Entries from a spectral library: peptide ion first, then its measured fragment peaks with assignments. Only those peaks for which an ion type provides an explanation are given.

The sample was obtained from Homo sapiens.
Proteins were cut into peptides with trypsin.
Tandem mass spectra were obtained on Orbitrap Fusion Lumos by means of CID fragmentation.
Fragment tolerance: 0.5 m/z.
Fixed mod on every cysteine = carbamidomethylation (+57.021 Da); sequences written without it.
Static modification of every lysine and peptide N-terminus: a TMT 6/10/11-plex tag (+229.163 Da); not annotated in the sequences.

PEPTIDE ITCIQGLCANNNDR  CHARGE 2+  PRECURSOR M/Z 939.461
315.3 14 a1
343.2 26 b1
444.3 19 b2
518.2 5 y4
576.2 10 a3
586.2 5 b3-H2O
604.3 39 b3
615.3 6 y5-NH3
632.2 13 y5
689.4 17 a4
703.3 20 y6
717.4 40 b4
817.5 9 a5
845.5 68 b5
846.5 14 b5 isotope
863.3 42 y7
885.6 7 b6-NH3
902.5 32 b6
976.6 16 y8
987.7 17 a7
1015.8 66 b7
1033.6 80 y9
1143.4 5 y10-H2O
1144.4 22 y10-NH3
1145.3 6 y10-NH3 isotope
1147.6 5 a8
1161.7 53 y10
1175.7 30 b8
1246.7 20 b9
1274.6 21 y11
1275.4 6 y11 isotope
1360.7 16 b10
1361.6 7 b10 isotope
1434.6 40 y12
1435.6 8 y12 isotope
1474.7 8 b11
1518.7 9 y13-NH3
1535.6 100 y13
1536.5 22 y13 isotope
1686.8 12 b13-NH3
1703.8 65 b13
1704.8 15 b13 isotope
Confidence: firm